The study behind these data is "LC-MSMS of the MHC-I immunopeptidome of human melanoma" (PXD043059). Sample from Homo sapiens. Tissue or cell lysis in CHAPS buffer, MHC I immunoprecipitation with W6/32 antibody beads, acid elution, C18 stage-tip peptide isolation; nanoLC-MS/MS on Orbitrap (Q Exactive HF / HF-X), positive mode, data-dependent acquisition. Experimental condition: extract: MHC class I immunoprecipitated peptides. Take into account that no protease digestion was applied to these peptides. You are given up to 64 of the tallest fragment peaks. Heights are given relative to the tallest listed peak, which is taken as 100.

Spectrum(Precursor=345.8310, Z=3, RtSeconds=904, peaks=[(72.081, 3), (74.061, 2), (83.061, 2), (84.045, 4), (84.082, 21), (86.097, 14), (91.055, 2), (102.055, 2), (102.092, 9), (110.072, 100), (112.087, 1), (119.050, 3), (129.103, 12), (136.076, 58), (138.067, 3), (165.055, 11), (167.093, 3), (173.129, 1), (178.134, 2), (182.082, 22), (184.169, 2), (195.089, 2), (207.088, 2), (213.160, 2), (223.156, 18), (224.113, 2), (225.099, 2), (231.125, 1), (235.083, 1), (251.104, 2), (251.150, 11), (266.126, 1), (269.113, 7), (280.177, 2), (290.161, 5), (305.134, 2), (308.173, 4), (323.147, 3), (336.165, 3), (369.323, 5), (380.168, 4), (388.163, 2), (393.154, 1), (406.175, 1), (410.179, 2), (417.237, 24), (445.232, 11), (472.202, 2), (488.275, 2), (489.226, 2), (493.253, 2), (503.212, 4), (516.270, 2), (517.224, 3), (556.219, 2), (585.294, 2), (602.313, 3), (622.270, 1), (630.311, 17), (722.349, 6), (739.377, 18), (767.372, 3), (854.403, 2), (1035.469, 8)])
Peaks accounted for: 182.082: y1 +Y | 269.113: y2 +S | 406.175: y3 +H | 251.150: b2 +HI | 308.173: b3 +G | 445.232: b4 +H | 516.270: b5 +A | 630.311: b6 +N | 767.372: b7 +H | 854.403: b8 +S | 251.104: y2-H2O | 388.163: y3-H2O | 290.161: b3-H2O | 223.156: a2 | 280.177: a3 | 417.237: a4 | 488.275: a5 | 602.313: a6 | 739.377: a7 | 167.093: internal GH-CO | 195.089: internal GH | 207.088: internal HS-H2O | 225.099: internal HS | 266.126: internal GHA | 323.147: internal HAN | 380.168: internal GHAN | 410.179: internal ANHS | 86.097: imm(L/I) | 110.072: imm(H) | 136.076: imm(Y)
Candidate: HIGHANHSY
P(correct): 99%
Modified residues: none
Molecular formula: C45H62N16O13
Calculated mass: 1034.4682 Da
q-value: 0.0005
Taxon: Homo sapiens
Observed mass: 1034.471 Da
Order taken from the database: H1-I2